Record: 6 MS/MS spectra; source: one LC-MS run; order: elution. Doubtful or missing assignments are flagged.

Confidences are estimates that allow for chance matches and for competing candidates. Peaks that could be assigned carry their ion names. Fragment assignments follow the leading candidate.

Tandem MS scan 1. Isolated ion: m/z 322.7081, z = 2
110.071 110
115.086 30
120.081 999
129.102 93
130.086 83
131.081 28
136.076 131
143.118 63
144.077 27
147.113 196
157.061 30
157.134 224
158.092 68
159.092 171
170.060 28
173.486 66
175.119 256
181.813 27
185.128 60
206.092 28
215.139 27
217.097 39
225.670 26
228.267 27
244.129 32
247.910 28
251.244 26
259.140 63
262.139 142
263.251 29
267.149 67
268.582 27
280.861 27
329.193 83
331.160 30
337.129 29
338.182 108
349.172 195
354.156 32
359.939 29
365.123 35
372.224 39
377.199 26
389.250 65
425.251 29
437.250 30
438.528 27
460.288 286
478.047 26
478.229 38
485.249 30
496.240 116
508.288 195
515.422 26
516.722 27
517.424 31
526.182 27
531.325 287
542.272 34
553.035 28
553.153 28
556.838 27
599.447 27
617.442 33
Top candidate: no confident match

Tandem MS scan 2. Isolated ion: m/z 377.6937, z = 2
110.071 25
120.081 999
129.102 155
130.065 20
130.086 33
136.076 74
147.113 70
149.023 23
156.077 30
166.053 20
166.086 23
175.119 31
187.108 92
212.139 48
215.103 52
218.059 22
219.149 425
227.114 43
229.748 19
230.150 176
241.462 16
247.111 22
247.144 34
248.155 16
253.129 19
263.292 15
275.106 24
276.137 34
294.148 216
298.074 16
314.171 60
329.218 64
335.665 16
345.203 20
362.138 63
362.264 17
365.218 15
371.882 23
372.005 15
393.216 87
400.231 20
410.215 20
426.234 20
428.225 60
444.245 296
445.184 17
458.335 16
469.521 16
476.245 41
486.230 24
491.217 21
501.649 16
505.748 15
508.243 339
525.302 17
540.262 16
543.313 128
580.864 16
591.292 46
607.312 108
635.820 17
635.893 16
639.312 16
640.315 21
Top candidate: not identified

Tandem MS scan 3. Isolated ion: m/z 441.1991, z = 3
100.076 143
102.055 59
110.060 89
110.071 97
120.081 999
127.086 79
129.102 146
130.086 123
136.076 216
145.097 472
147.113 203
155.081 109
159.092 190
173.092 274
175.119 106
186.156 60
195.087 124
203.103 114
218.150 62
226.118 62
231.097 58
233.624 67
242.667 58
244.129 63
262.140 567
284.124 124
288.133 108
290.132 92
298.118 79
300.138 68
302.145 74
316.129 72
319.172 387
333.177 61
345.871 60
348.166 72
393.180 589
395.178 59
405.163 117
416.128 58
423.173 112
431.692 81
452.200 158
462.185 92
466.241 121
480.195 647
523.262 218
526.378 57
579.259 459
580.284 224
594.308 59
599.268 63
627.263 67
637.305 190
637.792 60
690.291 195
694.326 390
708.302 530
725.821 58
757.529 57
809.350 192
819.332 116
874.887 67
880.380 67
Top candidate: none found

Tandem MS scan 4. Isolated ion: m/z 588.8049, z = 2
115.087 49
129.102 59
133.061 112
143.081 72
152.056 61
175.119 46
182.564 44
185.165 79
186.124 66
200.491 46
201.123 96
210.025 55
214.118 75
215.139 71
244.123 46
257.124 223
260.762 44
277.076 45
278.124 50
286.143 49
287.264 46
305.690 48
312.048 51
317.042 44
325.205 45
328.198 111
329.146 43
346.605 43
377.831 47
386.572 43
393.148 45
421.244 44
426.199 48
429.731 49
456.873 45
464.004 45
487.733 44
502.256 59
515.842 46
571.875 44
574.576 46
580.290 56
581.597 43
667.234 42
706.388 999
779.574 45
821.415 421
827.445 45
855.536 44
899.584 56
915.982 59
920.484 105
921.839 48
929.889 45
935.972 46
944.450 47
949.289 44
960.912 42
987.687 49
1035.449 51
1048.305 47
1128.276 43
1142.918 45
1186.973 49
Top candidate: unknown

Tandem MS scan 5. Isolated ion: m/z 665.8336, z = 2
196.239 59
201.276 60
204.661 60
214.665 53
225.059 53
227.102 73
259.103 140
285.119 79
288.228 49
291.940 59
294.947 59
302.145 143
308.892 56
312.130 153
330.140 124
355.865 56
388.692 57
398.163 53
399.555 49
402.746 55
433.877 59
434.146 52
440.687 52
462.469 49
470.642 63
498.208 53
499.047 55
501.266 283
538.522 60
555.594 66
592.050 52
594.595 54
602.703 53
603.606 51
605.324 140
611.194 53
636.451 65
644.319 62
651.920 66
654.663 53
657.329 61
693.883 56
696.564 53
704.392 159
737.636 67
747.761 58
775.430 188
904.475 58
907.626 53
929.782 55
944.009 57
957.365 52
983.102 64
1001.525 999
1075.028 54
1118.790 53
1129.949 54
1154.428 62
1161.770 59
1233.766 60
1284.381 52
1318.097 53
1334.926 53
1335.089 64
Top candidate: not identified

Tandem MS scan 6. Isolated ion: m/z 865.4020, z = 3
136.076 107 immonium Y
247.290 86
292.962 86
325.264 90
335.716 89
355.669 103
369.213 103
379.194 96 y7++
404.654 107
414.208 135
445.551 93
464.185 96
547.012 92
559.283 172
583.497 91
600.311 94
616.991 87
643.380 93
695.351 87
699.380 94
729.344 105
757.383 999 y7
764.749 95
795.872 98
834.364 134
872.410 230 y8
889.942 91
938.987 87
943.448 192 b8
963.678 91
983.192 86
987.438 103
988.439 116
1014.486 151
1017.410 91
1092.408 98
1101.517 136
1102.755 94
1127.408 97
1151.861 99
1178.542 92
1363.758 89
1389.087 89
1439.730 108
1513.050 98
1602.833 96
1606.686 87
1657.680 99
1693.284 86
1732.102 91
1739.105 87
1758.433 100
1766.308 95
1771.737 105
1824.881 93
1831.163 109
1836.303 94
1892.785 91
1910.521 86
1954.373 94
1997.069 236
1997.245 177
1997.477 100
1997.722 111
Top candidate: SWGLDRIDQM[Oxidation]YLPMDGAYHPGR (very low); alternatively SWGLDRIDQMYLPM[Oxidation]DGAYHPGR (very low)

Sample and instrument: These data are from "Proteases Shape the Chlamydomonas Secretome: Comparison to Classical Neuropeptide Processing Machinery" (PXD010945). The biological material was derived from Chlamydomonas reinhardtii. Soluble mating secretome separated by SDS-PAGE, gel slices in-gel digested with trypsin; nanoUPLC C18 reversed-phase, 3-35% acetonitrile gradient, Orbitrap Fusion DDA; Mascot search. Recorded for this sample: material: soluble secretome of mating gametes; extract: SDS-PAGE gel slice, tryptic digest. Proteolytic enzyme: trypsin. The experiment used Orbitrap Fusion as its mass spectrometer.